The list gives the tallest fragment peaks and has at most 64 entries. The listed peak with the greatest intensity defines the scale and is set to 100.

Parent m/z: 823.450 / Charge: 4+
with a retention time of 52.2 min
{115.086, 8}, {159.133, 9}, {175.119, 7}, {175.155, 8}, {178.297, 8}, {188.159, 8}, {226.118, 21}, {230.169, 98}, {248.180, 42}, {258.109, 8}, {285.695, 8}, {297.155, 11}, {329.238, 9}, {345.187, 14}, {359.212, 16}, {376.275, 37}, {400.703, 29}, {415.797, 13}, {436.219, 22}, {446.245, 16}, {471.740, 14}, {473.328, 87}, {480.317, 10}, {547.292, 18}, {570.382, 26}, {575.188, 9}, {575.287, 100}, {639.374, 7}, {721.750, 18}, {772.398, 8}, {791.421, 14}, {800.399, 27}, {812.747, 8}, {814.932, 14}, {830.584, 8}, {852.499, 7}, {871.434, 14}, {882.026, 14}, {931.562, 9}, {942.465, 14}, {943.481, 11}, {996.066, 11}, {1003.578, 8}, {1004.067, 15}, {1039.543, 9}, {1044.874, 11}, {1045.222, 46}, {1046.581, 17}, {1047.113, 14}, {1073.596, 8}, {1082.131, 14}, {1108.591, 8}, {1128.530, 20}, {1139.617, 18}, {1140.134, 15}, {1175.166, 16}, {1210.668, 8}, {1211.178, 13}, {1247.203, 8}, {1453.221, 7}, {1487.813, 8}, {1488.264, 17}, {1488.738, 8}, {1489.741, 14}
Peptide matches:
* [TMT6plex]-ESEPQAAADATEVK[TMT6plex]ESTEEK[TMT6plex]PK[TMT6plex], probability 0.99
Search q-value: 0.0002
Protein's organism: Mus musculus
Explained peaks:
internal PQ: 226.118
cleaved tag: 230.169
internal AAD: 258.109
internal PQA: 297.155
b1: 359.212
y1: 376.275
y3++: 415.797
b2: 446.245
y2: 473.328
y4++: 480.317
a3: 547.292
b3: 575.287
y13+++: 721.750
a5: 772.398
b5: 800.399
y3: 830.584
b6: 871.434
y9++: 882.026
y10++: 931.562
b7: 942.465
y13-NH3++: 1073.596
y13++: 1082.131
b9: 1128.530
y15++: 1175.166
y16++: 1210.668
y16++ 13C: 1211.178

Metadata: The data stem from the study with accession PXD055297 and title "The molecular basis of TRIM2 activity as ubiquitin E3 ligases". The study's record names Homo sapiens and Mus musculus. Recorded for this sample: method: TMT isobaric labelling, high pH reversed-phase fractionation, nanoLC-MS/MS DDA; fraction: fraction 7. Proteins were subjected to digestion with trypsin. How were the ions fragmented? By HCD.